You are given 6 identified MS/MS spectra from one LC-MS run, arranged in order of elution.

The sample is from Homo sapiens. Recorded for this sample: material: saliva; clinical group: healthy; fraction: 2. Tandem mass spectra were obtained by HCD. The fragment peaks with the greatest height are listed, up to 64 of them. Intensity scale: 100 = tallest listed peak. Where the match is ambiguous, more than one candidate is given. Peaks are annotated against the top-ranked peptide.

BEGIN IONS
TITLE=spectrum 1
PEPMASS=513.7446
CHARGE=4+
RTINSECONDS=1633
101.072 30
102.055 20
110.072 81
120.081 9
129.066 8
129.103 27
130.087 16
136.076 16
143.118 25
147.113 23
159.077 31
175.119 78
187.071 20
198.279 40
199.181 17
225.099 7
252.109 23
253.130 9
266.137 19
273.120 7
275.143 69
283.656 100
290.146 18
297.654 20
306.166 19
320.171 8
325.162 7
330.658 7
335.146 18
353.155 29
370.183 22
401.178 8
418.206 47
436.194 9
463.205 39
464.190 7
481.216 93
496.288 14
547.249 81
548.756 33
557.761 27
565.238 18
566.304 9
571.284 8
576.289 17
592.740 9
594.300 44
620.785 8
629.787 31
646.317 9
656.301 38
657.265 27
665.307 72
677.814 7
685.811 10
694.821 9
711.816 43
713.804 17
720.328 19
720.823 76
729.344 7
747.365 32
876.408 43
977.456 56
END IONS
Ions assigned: y1 = 175.12; y2 = 290.15; y3 = 418.21; y4 = 547.25; y5 = 646.32; y6 = 747.37; y7 = 876.41; y8 = 977.46; y9 2+ = 557.76; y11 2+ = 629.79; y12 2+ = 665.31; b3 = 252.11; b4 = 353.16; b5 = 481.22; b6 = 594.30; b6 2+ = 297.65; y2-NH3 = 273.12; y3-NH3 = 401.18; y9-H2O 2+ = 548.76; y11-H2O 2+ = 620.79; y12-H2O 2+ = 656.30; y13-H2O 2+ = 720.33; y13-NH3 2+ = 720.82; b4-H2O = 335.15; b5-H2O = 463.21; b5-NH3 = 464.19; b6-H2O = 576.29; b14-NH3 2+ = 694.82; a4 = 325.16; a6 = 566.30; AG internal = 129.07; SH internal = 225.10; imm(Q) = 101.07; imm(E) = 102.06; imm(H) = 110.07
Possible identities:
#1 GGHTQIQAGSHTETVEQDR with an M+1 precursor: 0.90
Elemental formula: C82H131N29O33
Monoisotopic mass: 2049.9464 Da
Order taken from the database: G1-H3, G9-S10

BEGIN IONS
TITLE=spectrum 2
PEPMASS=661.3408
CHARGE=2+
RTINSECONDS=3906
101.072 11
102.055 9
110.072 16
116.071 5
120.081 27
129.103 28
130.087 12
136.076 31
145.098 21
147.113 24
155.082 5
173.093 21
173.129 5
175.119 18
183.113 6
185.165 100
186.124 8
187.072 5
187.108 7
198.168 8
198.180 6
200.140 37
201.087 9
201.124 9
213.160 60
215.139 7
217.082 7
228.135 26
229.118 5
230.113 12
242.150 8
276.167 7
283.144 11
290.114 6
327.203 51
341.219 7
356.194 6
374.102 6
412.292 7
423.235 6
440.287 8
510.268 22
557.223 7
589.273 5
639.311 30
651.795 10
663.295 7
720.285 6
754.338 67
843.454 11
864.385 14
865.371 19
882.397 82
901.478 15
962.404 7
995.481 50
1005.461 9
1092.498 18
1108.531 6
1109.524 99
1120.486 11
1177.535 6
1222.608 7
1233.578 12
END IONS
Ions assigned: y1 = 175.12; y2 = 276.17; y3 = 423.24; y4 = 510.27; y5 = 639.31; y6 = 754.34; y7 = 882.40; y8 = 995.48; y9 = 1109.52; y10 = 1222.61; b2 = 213.16; b3 = 327.20; b4 = 440.29; y7-H2O = 864.39; y7-NH3 = 865.37; y9-NH3 = 1092.50; a2 = 185.17; a4 = 412.29; LN-CO internal = 200.14; ES internal = 217.08; LN internal = 228.14; LQ internal = 242.15; LNL internal = 341.22; NLQ internal = 356.19; imm(Q) = 101.07; imm(E) = 102.06; imm(F) = 120.08
Possible identities:
#1 VLNLQDESFTR: 0.99
Elemental formula: C57H92N16O20
Monoisotopic mass: 1320.6674 Da
Mass error: -0.3 ppm
Order taken from the database: none

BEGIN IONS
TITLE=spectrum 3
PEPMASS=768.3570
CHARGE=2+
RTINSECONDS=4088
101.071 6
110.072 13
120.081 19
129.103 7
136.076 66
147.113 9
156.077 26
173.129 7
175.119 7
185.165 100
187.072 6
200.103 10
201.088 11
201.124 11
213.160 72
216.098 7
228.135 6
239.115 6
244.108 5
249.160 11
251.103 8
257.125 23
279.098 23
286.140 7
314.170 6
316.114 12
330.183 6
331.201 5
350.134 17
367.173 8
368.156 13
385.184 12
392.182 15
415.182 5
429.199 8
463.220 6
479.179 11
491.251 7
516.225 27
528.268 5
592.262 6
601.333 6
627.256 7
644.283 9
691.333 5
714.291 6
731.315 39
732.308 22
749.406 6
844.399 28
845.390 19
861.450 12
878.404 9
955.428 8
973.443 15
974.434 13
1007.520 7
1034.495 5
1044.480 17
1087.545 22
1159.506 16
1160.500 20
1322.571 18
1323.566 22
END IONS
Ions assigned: y1 = 156.08; y2 = 257.13; y3 = 385.18; y4 = 516.23; y5 = 644.28; y6 = 731.32; y7 = 844.40; y8 = 973.44; y9 = 1044.48; y10 = 1159.51; y11 = 1322.57; b2 = 213.16; b4 = 491.25; b6 = 691.33; y2-H2O = 239.12; y3-H2O = 367.17; y3-NH3 = 368.16; y5-NH3 = 627.26; y6-NH3 = 714.29; y8-H2O = 955.43; a2 = 185.17; LS-CO internal = 173.13; DA internal = 187.07; AE internal = 201.09; LS internal = 201.12; SQ internal = 216.10; YD-CO internal = 251.10; YD internal = 279.10; AEL internal = 314.17; DAE internal = 316.11; YDA internal = 350.13; LYD internal = 392.18; DAEL internal = 429.20; LYDA internal = 463.22; YDAE internal = 479.18; imm(Q) = 101.07; imm(H) = 110.07; imm(Y) = 136.08; y10 isotope = 1160.50; y11 isotope = 1323.57
Possible identities:
#1 VLYDAELSQMQTH with an M+1 precursor: 0.90
Elemental formula: C66H103N17O23S
Monoisotopic mass: 1533.7133 Da
Order taken from the database: V1-L2

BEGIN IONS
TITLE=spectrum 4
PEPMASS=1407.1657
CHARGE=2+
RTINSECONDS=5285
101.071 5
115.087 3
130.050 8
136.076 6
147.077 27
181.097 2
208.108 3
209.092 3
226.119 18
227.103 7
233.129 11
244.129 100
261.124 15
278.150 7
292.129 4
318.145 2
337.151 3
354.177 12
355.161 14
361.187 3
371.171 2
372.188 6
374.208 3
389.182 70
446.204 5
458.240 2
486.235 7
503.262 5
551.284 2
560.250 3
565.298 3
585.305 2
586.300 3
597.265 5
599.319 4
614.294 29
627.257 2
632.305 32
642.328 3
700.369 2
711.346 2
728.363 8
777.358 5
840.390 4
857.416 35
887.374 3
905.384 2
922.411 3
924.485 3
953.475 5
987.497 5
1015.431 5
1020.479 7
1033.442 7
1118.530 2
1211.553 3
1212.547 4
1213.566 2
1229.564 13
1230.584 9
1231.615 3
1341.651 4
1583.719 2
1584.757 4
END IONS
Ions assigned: y1 = 147.08; y2 = 244.13; y3 = 372.19; y5 = 632.31; y7 = 857.42; y8 = 1020.48; y13 = 1584.76; b8 = 905.38; b9 = 1033.44; b11 = 1229.56; b14 = 1583.72; y1-NH3 = 130.05; y2-H2O = 226.12; y2-NH3 = 227.10; y3-H2O = 354.18; y3-NH3 = 355.16; y7-NH3 = 840.39; y11-NH3 = 1341.65; b6-H2O = 627.26; b8-H2O = 887.37; b9-H2O = 1015.43; b11-H2O = 1211.55; b11-NH3 = 1212.55; PY-CO internal = 233.13; PY internal = 261.12; YQ internal = 292.13; YGP internal = 318.15; PLY internal = 374.21; PYQ internal = 389.18; GPYQ internal = 446.20; PYQP internal = 486.24; PVPEQ internal = 551.28; PEQPL internal = 565.30; PYQPV internal = 585.31; PLYPQ internal = 599.32; PQPYQ internal = 614.29; PQPYQP internal = 711.35; PEQPLY internal = 728.36; imm(Q) = 101.07; imm(Y) = 136.08
Possible identities:
#1 FGYGYGPYQPVPEQPLYPQPYQPQ: 0.90
Elemental formula: C136H181N29O37
Monoisotopic mass: 2812.3173 Da
Mass error: -0.2 ppm
Order taken from the database: F1-Y8, P10-V11, P12-Q14, P15-L16, P18-Q19, P20-Y21

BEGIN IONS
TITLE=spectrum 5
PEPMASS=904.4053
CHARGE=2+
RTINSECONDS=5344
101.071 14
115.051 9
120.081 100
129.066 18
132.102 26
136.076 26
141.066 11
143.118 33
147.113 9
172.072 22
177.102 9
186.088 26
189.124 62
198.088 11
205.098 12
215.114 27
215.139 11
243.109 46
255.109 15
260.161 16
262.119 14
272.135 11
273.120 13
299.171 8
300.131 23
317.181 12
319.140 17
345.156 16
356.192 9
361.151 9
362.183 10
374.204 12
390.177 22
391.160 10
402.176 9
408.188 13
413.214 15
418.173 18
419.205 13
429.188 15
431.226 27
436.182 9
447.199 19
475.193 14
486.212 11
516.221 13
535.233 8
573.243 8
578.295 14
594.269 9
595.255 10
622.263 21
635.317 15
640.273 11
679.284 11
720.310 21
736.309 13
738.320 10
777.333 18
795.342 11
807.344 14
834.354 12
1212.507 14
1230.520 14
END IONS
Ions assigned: y1 = 132.10; y2 = 189.12; y3 = 260.16; y4 = 317.18; y5 = 374.20; y6 = 431.23; y7 = 578.30; y8 = 635.32; b2 = 129.07; b3 = 186.09; b4 = 273.12; b5 = 436.18; b7 = 640.27; b15 = 1230.52; y4-H2O = 299.17; b4-H2O = 255.11; b5-H2O = 418.17; b6-H2O = 475.19; b7-H2O = 622.26; b8-H2O = 679.28; b9-H2O = 736.31; b10-H2O = 807.34; b15-H2O = 1212.51; a2 = 101.07; a5 = 408.19; GG internal = 115.05; GGG internal = 172.07; GF-CO internal = 177.10; GF internal = 205.10; GGAG internal = 243.11; GFG internal = 262.12; GFGG internal = 319.14; imm(F) = 120.08; imm(Y) = 136.08
Possible identities:
#1 AGGSYGFGGAGSGFGFGGGAGI: 0.99
Elemental formula: C81H110N22O26
Monoisotopic mass: 1806.7962 Da
Mass error: -0.1 ppm
Order taken from the database: A1-G2, G6-F7, G8-F14

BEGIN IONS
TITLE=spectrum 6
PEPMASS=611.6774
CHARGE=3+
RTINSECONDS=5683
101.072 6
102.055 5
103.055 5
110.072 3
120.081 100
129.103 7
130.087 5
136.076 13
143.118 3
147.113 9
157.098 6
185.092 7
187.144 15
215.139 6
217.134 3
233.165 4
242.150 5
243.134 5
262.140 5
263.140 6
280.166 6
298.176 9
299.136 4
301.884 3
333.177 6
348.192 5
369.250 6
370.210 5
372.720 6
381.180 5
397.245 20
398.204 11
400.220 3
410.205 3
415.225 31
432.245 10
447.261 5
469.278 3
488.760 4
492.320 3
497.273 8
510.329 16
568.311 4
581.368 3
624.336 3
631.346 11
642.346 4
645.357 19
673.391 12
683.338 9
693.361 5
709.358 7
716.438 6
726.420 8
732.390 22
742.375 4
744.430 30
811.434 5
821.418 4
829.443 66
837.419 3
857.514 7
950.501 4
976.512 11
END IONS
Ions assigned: y1 = 147.11; y2 = 262.14; y3 = 333.18; y4 = 432.25; y7 = 645.36; y8 = 732.39; y9 = 829.44; y9 2+ = 415.23; y10 = 976.51; y10 2+ = 488.76; b2 = 185.09; b3 = 298.18; b4 = 397.25; b5 = 510.33; b6 = 673.39; b7 = 744.43; b8 = 857.51; y1-H2O = 129.10; y1-NH3 = 130.09; y9-H2O = 811.43; b3-H2O = 280.17; b5-H2O = 492.32; b7-H2O = 726.42; a2 = 157.10; a4 = 369.25; a7 = 716.44; PSGG internal = 299.14; IYA internal = 348.19; PSGGV internal = 398.20; VIYA internal = 447.26; PSGGVV internal = 497.27; imm(F) = 120.08; imm(Y) = 136.08
Possible identities:
#1 PSLVIYAIFPSGGVVADK: 0.99
Elemental formula: C87H137N19O24
Monoisotopic mass: 1832.0084 Da
Mass error: +1.1 ppm
Order taken from the database: P1-S2, G12-V14